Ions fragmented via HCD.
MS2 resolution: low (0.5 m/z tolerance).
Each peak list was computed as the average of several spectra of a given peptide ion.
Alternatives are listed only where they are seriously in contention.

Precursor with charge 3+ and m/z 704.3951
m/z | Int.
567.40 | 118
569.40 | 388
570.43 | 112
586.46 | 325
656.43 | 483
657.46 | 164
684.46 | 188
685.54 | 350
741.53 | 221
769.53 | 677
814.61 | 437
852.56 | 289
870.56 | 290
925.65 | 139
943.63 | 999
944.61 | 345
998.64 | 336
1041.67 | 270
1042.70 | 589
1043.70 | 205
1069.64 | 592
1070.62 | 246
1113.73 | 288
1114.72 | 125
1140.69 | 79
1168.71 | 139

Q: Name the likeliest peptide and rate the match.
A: SRIPDSLTQAVEEVNIVIK (prob. 0.99)

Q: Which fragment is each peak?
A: 943.63 (y8) | 769.53 (b7) | 1069.64 (b10) | 1042.70 (y9) | 656.43 (b6) | 814.61 (y7) | 569.40 (b5) | 685.54 (y6) | 944.61 (y8 13C) | 998.64 (b9) | 586.46 (y5) | 870.56 (b8) | 852.56 (b8-H2O) | 1113.73 (y10) | 1070.62 (b10 13C) | 741.53 (a7) | 1043.70 (y9 13C) | 657.46 (b6 13C) | 1168.71 (b11) | 925.65 (y8-H2O or y17-H2O++) | 1114.72 (y10 13C) | 570.43 (b5 13C) | 1140.69 (a11)

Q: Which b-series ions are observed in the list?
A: b5, b6, b7, b8, b9, b10 and b11.